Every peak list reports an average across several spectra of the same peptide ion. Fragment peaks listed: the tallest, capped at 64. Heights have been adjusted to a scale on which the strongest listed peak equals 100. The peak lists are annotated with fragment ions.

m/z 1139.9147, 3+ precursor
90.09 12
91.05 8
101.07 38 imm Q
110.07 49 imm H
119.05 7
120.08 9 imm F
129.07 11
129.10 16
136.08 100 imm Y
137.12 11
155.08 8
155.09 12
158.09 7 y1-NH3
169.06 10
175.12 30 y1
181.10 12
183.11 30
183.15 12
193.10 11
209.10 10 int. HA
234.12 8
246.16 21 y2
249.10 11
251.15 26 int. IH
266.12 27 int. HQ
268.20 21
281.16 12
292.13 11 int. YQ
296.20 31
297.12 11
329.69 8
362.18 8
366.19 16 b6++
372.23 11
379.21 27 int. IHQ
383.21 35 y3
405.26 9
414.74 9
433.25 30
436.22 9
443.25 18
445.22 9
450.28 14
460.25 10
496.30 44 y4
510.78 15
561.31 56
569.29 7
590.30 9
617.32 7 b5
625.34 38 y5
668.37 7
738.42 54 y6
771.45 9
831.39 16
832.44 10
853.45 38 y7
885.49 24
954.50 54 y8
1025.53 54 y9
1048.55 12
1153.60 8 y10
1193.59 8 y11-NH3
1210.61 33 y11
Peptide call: RFCLPNSR(+10)VMIHQPLGGYQGQATDIEIHAR
Reliability: fairly high, 90%
Other candidates: nothing close
Elemental formula: C142[13C]6H235N43[15N]4O42S2 | Source protein: ATP-dependent Clp protease proteolytic subunit (clpP, P0A6G7) | Organism: Escherichia coli

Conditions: Sample species: Escherichia coli. Precursor fragmentation: HCD.